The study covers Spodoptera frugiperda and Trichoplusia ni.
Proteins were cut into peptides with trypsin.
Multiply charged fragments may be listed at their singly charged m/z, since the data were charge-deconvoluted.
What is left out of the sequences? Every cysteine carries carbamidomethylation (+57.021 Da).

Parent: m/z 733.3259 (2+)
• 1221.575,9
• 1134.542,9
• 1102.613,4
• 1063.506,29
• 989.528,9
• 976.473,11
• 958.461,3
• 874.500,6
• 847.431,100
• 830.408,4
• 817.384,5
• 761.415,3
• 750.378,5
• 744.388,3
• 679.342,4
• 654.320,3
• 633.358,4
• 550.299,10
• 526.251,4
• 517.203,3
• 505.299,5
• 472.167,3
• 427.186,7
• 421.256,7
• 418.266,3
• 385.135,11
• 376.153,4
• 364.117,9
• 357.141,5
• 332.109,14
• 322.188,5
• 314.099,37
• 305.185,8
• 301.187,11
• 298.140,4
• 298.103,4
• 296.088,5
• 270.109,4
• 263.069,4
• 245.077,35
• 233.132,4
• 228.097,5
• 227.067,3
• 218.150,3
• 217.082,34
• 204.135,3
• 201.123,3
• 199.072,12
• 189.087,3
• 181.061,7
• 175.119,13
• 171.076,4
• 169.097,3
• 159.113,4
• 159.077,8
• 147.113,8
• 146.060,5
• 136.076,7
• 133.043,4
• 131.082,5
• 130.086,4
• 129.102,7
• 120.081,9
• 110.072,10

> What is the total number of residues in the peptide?
Length: 13 residues.

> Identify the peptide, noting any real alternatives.
DESASEPAEEVFR
ID confidence: secure, 99%

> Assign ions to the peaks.
847.431 y7
314.099 b3-H2O
245.077 b2
217.082 a2
1063.506 y9
332.109 b3
175.119 y1
976.473 y8
385.135 b4-H2O
550.299 y4
120.081 imm(F)
1221.575 y11
1134.542 y10
159.077 internal SA
421.256 y3
322.188 y2
131.082 internal SA-CO
750.378 y6
679.342 y5
298.140 internal EPA
526.251 internal PAEEV
830.408 y7-NH3
958.461 y8-H2O
169.097 internal PA
227.067 b2-H2O
472.167 b5-H2O

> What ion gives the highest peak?
The signal at m/z 847.431 corresponds to y7, namely the last 7 residues (PAEEVFR), charge 1+.